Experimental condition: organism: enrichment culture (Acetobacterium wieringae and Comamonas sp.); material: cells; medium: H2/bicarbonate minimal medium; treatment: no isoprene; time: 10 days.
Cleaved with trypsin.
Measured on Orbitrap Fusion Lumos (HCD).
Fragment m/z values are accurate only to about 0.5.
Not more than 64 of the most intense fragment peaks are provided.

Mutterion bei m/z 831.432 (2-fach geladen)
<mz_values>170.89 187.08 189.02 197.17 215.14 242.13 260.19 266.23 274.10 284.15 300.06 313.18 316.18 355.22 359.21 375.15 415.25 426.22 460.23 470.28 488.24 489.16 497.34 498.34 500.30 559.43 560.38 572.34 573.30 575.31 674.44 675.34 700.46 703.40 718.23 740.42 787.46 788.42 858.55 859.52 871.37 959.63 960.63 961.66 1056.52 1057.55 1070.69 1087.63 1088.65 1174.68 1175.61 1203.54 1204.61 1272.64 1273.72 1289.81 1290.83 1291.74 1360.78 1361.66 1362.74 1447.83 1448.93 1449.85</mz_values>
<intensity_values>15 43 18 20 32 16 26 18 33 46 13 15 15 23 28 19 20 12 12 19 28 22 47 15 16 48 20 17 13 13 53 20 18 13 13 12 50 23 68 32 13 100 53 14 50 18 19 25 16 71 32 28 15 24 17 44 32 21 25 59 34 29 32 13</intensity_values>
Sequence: LTSADSQTAIDAEVIK
Match confidence: high
PTMs: none
Molecular formula: C70H120N18O28
Explained intensity: 66%
Bonds covered: 12 of 15
Assignments:
m/z 187.08: a2
m/z 197.17: b2-H2O
m/z 215.14: b2
m/z 242.13: y2-H2O
m/z 260.19: y2
m/z 274.10: a3
m/z 284.15: b3-H2O
m/z 355.22: b4-H2O
m/z 359.21: y3
m/z 460.23: a5
m/z 470.28: b5-H2O
m/z 488.24: b5 or y4
m/z 559.43: y5
m/z 560.38: y5 M+1
m/z 575.31: b6
m/z 674.44: y6
m/z 703.40: b7
m/z 787.46: y7
m/z 788.42: y7 M+1
m/z 858.55: y8
m/z 859.52: y8 M+1
m/z 959.63: y9
m/z 960.63: y9 M+1
m/z 1070.69: y10-NH3
m/z 1087.63: y10
m/z 1088.65: y10 M+1
m/z 1174.68: y11
m/z 1175.61: y11 M+1
m/z 1272.64: y12-NH3
m/z 1273.72: y12-NH3 M+1
m/z 1289.81: y12
m/z 1290.83: y12 M+1
m/z 1360.78: y13
m/z 1447.83: y14
m/z 1448.93: y14 M+1